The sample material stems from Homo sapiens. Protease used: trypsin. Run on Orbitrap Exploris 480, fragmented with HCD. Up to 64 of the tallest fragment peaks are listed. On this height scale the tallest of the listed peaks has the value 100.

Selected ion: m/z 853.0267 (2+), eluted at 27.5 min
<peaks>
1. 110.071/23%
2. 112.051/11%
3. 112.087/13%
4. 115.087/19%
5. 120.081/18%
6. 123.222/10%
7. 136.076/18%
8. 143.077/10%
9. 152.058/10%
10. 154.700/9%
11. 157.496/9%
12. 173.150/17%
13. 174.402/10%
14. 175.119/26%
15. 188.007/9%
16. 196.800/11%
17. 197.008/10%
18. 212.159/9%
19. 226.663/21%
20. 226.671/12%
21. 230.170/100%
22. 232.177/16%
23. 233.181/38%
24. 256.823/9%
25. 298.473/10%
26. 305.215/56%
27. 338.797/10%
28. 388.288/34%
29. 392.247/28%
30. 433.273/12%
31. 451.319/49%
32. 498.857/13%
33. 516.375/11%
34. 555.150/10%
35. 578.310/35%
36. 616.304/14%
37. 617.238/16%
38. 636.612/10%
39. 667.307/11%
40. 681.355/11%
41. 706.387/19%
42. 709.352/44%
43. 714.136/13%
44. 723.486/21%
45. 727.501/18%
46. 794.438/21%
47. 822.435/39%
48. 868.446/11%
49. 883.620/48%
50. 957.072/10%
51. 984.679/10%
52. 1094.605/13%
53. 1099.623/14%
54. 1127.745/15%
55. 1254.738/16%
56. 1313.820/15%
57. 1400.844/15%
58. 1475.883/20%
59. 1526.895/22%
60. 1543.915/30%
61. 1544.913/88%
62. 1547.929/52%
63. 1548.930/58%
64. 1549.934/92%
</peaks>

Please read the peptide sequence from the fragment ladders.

Neutral precursor mass: 1704.039 Da, from m/z 853.0267 at charge 2+.

Starting from water plus a proton (19.018), the y series reads from the C-terminus:
y1 451.319: +432.301 = K(+304.21)
y2 883.620: +432.301 = K(+304.21)
y4 1127.745: +244.125 = a gap that may be F + P, or L/I + M (this step gives no order)
y 1313.820: +186.075 = a gap that may be W, or A + D, or E + G (this step gives no order)
MH+ exceeds the last y ion by 391.23, corresponding to S with the terminal +304.21

From the N-terminus, the b series, with one proton (1.007) as its origin:
b1 392.247: +391.240 = S with the terminal +304.21
b 578.310: +186.063 = a gap that may be W, or A + D, or E + G (this step gives no order)
b 709.352: +131.042 = M
b 822.435: +113.083 = L/I
b 1254.738: +432.303 = K(+304.21)
From the last b ion up to MH+ less water: 432.30 = K(+304.21)

That gives [TMTpro]-S[186.063 Da]MLK[TMTpro]K[TMTpro]; these steps do not settle the rest. Leu and Ile weigh the same, so both are written L.

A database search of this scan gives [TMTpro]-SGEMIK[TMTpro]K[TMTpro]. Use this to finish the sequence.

Gap 186.063 -> GE (186.064)
Its calculated mass is 1704.043 Da, and the precursor gives 1704.039.

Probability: 95%
Peak assignments: tag ion 305.215; y1 451.319; y2 883.620; b4 709.352; b5 822.435; b3 578.310; b1 392.247; a5 794.438; b6 1254.738; y4 1127.745; y6 1313.820; a4 681.355